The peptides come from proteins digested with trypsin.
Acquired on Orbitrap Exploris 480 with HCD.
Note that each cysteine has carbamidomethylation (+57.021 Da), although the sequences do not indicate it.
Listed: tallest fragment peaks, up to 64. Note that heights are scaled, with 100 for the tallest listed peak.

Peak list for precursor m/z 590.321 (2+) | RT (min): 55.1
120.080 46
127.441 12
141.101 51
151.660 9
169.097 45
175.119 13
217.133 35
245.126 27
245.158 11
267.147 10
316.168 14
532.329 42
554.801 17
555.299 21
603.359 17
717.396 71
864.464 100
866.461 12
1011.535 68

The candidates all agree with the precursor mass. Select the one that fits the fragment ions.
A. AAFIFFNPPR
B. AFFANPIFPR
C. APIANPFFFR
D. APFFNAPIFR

Final answer: D, APFFNAPIFR.

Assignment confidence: 99%
Peak assignments:
mz,ion
175.119,y1+
532.329,y4+
603.359,y5+
717.396,y6+
864.464,y7+
1011.535,y8+
554.801,y9++
169.097,b2+
316.168,b3+
141.101,a2+
217.133,PF-CO internal
245.126,PF internal
120.080,imm F
555.299,y9++ M+1